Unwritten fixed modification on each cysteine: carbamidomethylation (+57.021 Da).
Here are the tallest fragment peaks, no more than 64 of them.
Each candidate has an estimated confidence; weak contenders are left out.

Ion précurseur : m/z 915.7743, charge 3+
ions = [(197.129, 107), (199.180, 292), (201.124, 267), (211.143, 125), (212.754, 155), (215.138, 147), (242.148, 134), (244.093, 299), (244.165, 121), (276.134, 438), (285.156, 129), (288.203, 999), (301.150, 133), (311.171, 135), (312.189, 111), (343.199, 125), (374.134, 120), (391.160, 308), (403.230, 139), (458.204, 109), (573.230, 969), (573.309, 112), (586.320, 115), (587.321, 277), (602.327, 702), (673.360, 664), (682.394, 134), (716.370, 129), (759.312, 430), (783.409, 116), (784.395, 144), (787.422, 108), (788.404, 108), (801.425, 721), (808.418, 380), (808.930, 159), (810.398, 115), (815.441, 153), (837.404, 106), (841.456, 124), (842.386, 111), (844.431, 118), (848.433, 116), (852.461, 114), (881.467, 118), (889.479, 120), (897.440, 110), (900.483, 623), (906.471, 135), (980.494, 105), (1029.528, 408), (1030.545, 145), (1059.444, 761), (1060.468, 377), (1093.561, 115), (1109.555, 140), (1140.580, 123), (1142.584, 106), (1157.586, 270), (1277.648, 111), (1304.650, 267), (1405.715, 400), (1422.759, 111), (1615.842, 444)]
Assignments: 288.20: y2; 573.23: b5; 1059.44: b9; 801.43: y8; 602.33: y6; 673.36: y7; 900.48: y9; 1615.84: y15; 276.13: int. FQ; 759.31: b6; 1029.53: y10; 1405.72: y13; 808.42: y15^2+; 391.16: int. FQD; 244.09: int. QD; 587.32: int. PLTFQ; 1157.59: y11; 1304.65: y12; 215.14: int. LT; 784.40: y8-NH3; 403.23: y3; 301.15: int. SNV; 285.16: int. NVA; 211.14: int. PL; 1140.58: y11-NH3; 783.41: y8-H2O; 312.19: int. PLT; 458.20: b4; 197.13: int. LT-H2O
Candidate: (-17.03)-QAFQDWSNVAPLTFQEVQAGAADIR, 0.99
Precursor mass error: -6.7 ppm
Protein: Matrix metalloproteinase-19 (MMP19, Q99542)
Residues: 131-155
Species: Homo sapiens
Stretches of unproven order: Q1-Q4, S7-V9, P11-L12, G20-A22, I24-R25

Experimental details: The sample originates from Homo sapiens. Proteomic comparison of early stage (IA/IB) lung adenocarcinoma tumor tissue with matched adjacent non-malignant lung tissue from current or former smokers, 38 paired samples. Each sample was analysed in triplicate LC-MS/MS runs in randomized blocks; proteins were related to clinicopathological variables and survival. Experimental condition: material: lung tissue; clinical group: lung adenocarcinoma tumor; method: nanoLC-MS/MS, Q Exactive Plus, data-dependent, label-free. Proteolytic enzyme: trypsin. MS2 fragmentation method: HCD.